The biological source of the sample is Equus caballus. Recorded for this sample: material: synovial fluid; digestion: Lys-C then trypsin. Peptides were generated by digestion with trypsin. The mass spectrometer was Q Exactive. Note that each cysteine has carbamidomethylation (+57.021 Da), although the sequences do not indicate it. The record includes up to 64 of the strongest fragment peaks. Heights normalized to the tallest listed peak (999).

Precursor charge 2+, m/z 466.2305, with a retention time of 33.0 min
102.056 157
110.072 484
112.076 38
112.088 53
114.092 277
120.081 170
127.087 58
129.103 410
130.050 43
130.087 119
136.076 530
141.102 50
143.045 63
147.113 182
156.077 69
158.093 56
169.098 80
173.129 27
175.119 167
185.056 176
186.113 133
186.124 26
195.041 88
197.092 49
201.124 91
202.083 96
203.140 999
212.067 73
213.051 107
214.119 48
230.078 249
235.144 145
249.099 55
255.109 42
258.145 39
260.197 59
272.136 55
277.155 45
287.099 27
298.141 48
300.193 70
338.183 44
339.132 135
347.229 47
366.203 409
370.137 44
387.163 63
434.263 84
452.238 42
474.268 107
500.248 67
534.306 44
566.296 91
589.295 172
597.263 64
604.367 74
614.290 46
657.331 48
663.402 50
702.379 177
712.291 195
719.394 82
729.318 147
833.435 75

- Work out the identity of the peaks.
  112.088 is imm. R-NH3; 202.083 is a2+; 203.140 is y2+; 212.067 is b2-H2O+; 213.051 is b2-NH3+; 230.078 is b2+; 387.163 is internal DRD; 474.268 is y4+; 500.248 is internal LDRD; 589.295 is y5+; 597.263 is b5-NH3+; 614.290 is b5+; 702.379 is y6+; 712.291 is b6-NH3+; 729.318 is b6+

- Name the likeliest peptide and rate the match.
  DNLDRDIA
How sure: 0.99